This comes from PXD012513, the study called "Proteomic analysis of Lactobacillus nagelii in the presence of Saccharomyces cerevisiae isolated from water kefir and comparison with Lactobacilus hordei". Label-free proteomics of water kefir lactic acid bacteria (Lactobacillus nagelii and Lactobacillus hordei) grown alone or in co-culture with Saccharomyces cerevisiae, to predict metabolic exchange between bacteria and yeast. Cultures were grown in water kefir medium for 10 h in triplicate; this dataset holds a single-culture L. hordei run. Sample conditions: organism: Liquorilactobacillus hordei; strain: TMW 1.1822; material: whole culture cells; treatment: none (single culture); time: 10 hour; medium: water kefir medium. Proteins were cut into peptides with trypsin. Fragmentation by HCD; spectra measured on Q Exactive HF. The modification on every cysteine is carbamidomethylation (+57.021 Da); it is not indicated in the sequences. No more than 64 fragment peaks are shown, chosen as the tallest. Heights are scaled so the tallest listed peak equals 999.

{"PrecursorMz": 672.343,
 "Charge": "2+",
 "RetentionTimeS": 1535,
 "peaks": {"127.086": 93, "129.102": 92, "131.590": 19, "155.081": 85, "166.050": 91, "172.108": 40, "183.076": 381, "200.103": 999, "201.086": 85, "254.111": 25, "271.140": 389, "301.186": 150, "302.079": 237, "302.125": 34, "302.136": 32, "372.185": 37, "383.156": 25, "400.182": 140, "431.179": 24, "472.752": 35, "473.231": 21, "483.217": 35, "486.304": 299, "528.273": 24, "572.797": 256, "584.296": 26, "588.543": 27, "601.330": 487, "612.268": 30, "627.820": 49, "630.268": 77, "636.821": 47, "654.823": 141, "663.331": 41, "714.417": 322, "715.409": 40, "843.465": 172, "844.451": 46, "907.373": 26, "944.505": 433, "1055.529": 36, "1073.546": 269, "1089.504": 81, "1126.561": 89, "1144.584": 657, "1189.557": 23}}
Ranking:
1) AQAETEIN(deam)GKGPK	almost certain, 99%
Calculated mass: 1342.6729 Da
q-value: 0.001
Source protein: Tagatose-6-phosphate kinase (BSQ49_00325, A0A3Q8CAS1)
Organism: Liquorilactobacillus hordei
Precursor neutral mass: 1342.671 Da
Residues the ladder does not order: G9-K10, G11-K13
Annotation: 127.09 internal GP-CO | 129.10 y1-H2O | 155.08 internal GP | 172.11 a2 | 183.08 b2-NH3 | 200.10 b2 | 201.09 internal AE | 254.11 b3-NH3 | 271.14 b3 | 301.19 y3 | 302.14 internal AET | 372.19 a4 | 383.16 b4-NH3 | 400.18 b4 | 431.18 internal AETE | 472.75 y9++ | 483.22 b5-H2O | 486.30 y5 | 528.27 y10-H2O++ | 572.80 y11++ | 584.30 y6-NH3 | 601.33 y6 | 612.27 b6-H2O | 627.82 y12-H2O++ | 630.27 b6 | 636.82 y12++ | 663.33 parent-H2O++ | 714.42 y7 | 843.47 y8 | 944.51 y9 | 1055.53 y10-H2O | 1073.55 y10 | 1126.56 y11-H2O | 1144.58 y11